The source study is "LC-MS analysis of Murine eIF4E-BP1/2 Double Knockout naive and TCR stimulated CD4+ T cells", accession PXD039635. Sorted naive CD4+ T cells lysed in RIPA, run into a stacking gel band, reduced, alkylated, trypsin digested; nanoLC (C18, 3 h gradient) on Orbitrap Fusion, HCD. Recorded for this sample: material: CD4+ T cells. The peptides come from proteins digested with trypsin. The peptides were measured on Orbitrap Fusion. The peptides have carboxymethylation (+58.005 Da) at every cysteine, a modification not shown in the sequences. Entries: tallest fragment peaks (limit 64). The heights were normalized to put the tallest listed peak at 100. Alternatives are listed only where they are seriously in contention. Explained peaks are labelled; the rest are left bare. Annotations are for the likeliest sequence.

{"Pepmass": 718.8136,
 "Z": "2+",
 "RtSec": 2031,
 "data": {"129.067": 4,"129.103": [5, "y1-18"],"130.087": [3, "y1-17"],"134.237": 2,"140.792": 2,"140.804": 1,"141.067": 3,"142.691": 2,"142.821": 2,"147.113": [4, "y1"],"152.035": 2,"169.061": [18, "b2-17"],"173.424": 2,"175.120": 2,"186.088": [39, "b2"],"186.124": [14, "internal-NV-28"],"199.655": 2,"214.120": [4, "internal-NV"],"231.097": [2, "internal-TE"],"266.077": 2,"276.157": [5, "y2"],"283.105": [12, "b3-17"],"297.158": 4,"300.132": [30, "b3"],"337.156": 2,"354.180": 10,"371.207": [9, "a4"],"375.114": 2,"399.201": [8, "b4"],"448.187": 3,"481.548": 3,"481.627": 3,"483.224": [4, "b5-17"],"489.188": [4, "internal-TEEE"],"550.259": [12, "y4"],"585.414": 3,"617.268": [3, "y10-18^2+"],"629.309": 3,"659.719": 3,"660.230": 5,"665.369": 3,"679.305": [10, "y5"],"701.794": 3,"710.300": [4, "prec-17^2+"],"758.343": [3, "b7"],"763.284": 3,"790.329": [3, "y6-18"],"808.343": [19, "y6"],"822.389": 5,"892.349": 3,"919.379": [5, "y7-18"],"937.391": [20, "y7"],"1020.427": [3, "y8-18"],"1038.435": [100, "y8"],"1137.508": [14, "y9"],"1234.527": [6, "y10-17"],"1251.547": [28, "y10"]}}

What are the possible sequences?
GQNVTEEECLEK (confidence 0.99)